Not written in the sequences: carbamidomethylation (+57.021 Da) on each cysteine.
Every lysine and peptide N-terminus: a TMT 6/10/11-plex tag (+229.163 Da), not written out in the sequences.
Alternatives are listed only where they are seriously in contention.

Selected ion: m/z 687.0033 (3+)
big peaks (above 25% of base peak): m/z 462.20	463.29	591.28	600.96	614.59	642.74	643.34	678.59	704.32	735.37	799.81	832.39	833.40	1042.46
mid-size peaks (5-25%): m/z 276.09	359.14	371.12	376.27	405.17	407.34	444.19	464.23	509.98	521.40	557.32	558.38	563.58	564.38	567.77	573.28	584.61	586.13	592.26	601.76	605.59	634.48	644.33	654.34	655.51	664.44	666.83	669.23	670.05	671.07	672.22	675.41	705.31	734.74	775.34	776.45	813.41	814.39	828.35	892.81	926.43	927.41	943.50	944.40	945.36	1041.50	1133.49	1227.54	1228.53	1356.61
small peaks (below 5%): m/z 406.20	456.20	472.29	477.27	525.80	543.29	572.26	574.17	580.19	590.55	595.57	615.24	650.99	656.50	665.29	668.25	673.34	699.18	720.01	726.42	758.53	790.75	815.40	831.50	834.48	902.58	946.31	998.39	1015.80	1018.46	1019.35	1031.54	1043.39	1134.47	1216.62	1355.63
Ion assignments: 276.09: y2, 405.17: y3, 406.20: y3 isotope, 444.19: y4-18, 456.20: b2, 462.20: y4, 509.98: y9^2+, 558.38: y10-18^2+, 573.28: y5-18, 591.28: y5, 592.26: y5 isotope, 614.59: b8^2+, 642.74: b9^2+, 669.23: b10-18^2+, 678.59: b10^2+, 704.32: y6, 705.31: y6 isotope, 734.74: b11^2+, 775.34: y7, 776.45: y7 isotope, 799.81: b12^2+, 813.41: b5, 814.39: y8-18, 828.35: b13^2+, 832.39: y8, 892.81: b14^2+, 926.43: b6, 927.41: b6 isotope, 1018.46: y9, 1041.50: b7, 1133.49: y10, 1134.47: y10 isotope, 1227.54: b8, 1228.53: y11-18, 1355.63: b10
Likeliest peptide: PENQDIDWGALEGETR
Confidence: 99%
PTMs: only the fixed ones
Chemical formula: C85[13C]4H136N23[15N]O32
Calculated mass: 2057.9857 Da
Intensity explained: 51%
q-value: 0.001

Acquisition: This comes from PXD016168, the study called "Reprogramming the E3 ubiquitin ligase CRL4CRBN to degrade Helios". Sample: Homo sapiens. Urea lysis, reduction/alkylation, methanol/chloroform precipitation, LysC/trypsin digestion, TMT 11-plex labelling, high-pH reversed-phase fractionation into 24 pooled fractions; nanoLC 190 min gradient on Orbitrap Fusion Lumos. Sample details: run type: fraction series; strain: Jurkat; material: cells; health: T-cell acute lymphoblastic leukemia cell line; time: 4 hours; tmt channels: vehicle (DMSO) x3, ALV1 1 µM, ALV2 1 µM; fraction: 4. Enzymatic digestion was performed using trypsin. Fragmentation: CID; instrument: Orbitrap Fusion Lumos. Expect fragment mass errors of up to 0.5 m/z.